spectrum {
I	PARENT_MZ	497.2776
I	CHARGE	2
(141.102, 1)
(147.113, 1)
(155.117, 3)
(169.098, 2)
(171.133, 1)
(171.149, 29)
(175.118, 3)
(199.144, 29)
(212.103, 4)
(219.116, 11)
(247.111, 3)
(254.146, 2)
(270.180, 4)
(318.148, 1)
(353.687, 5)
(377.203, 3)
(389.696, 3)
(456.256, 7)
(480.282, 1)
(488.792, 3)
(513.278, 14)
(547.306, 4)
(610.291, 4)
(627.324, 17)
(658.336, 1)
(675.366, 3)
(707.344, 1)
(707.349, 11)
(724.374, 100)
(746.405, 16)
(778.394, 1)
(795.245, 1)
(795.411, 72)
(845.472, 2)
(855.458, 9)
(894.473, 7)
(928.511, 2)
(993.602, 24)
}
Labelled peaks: 175.118 [y(1)], 456.256 [y(4)], 513.278 [y(5)], 627.324 [y(6)], 724.374 [y(7)], 795.411 [y(8)], 894.473 [y(9)], 199.144 [b(2)], 270.180 [b(3)], 610.291 [y(6)-17], 707.349 [y(7)-17], 353.687 [y(7)-18(2+)], 389.696 [y(8)-17(2+)], 171.149 [a(2)], 141.102 [internal AP-28], 169.098 [internal AP], 212.103 [internal PN]
Leading candidate: VVAPNGPSPR (confidence 99%)
PTMs: none
Molecular formula: C43H72N14O13
Theoretical neutral mass: 992.5403 Da
Intensity explained: 77%
Order not shown by the fragments: P7-P9

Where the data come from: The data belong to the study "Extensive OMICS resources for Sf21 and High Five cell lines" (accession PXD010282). Organisms in this study: Spodoptera frugiperda and Trichoplusia ni. The sample: strain: High Five; material: cells; extract: tryptic peptides, high pH reversed-phase prefractionated; method: MaxQuant Andromeda peak list, HCD FTMS. The proteins were cleaved with trypsin. Fragment m/z values are singly charged equivalents where a charge could be assigned, and as recorded otherwise.